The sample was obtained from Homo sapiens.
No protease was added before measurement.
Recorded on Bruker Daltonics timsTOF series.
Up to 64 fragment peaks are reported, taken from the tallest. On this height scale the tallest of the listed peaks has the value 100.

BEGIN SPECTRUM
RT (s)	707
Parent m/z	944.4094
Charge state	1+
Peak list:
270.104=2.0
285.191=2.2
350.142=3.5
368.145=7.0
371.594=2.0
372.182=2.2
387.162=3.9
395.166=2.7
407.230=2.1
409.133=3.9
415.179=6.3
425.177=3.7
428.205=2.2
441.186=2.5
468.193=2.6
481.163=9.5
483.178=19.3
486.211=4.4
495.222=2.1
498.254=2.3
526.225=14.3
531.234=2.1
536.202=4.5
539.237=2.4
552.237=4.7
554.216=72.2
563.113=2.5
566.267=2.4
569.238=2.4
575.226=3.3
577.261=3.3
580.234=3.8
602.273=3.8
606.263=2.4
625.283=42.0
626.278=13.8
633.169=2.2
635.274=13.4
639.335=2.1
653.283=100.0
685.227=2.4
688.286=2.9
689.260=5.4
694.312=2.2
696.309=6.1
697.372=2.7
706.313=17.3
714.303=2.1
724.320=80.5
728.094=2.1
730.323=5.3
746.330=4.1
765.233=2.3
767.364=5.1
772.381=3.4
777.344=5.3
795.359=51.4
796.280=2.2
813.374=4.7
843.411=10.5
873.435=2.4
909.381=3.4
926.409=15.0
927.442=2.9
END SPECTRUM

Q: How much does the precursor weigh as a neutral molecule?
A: Taking the proton mass 1.00728 off the m/z and then multiplying by 1 gives 943.402 Da.

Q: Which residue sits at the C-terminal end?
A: M (methionine).

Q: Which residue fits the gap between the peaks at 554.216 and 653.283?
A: The gap comes to 99.067. The residue that fits is valine (V), residue mass 99.068.

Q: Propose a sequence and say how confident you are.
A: THEDAVAAM
Match probability: 99%

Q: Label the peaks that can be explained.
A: b6 (653.283); b7 (724.320); b5 (554.216); b8 (795.359); a6 (625.283); b4 (483.178); precursor-H2O (926.409); a5 (526.225); a6 isotope (626.278); b6-H2O (635.274); internal-EDAV (415.179); b8-H2O (777.344); a8 (767.364); b5-H2O (536.202); y6 (577.261); y7-H2O (688.286)

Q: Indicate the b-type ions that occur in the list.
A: b4, b5, b6, b7 and b8.

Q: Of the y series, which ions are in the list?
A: y6.

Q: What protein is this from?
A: Heterogeneous nuclear ribonucleoprotein H (HNRNPH1, P31943), residues 337 to 345 (other genes whose proteins hold it: 3).